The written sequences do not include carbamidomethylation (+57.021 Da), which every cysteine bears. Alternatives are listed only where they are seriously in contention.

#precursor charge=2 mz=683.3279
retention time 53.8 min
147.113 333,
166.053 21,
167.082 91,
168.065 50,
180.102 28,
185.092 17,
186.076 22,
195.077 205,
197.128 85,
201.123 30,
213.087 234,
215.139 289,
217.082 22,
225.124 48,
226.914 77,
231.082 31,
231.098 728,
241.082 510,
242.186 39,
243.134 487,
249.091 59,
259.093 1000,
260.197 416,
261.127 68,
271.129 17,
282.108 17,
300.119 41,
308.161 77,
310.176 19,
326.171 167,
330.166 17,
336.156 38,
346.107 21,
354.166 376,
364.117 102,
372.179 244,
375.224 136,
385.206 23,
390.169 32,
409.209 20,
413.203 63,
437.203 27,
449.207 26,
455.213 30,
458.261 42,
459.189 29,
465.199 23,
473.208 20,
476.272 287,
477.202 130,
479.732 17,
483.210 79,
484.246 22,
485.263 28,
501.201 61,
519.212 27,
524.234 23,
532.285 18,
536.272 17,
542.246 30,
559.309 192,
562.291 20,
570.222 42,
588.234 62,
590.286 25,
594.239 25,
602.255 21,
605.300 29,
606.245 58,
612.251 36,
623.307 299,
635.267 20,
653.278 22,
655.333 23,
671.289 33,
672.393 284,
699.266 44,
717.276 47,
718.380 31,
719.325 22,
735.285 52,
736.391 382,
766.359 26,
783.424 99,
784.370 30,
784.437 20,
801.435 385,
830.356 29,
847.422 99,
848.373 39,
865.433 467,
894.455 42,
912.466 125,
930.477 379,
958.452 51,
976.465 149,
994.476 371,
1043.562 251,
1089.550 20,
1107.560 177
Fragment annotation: 147.113 = y1, 215.139 = EL-CO internal, 217.082 = TD internal, 225.124 = EL-H2O internal, 231.082 = M[Oxidation]T-H2O internal, 231.098 = a2, 241.082 = b2-H2O, 242.186 = y2-H2O, 243.134 = EL internal, 249.091 = M[Oxidation]T internal, 259.093 = b2, 260.197 = y2, 261.127 = LM[Oxidation] internal, 330.166 = TDI internal, 346.107 = M[Oxidation]TD-H2O internal, 354.166 = b3-H2O, 364.117 = M[Oxidation]TD internal, 372.179 = b3, 375.224 = y3, 390.169 = ELM[Oxidation] internal, 458.261 = y4-H2O, 476.272 = y4, 477.202 = LM[Oxidation]TD internal, 483.210 = b4-H2O, 485.263 = LEEL internal, 519.212 = EELM[Oxidation] internal, 559.309 = y5-CH4SO, 605.300 = y5-H2O, 612.251 = b5-H2O, 623.307 = y5, 672.393 = y6-CH4SO, 718.380 = y6-H2O, 736.391 = y6, 801.435 = y7-CH4SO, 847.422 = y7-H2O, 865.433 = y7, 930.477 = y8-CH4SO, 976.465 = y8-H2O, 994.476 = y8, 1043.562 = y9-CH4SO, 1089.550 = y9-H2O, 1107.560 = y9
ID: EELEELM[Oxidation]TDIK
Confidence: almost certain, 99%
PTMs: oxidation on M7 | Precursor mass error: +2.3 ppm | Cleavages seen: 9 of 10 | Protein match: Syntaxin (O46345) | Protein positions: 76-86 | Residues the ladder does not order: none

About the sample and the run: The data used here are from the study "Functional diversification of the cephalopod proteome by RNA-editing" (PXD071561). Derived from Doryteuthis pealeii. Digestion protease: trypsin. Instrument: Orbitrap Exploris 480; fragmentation: HCD.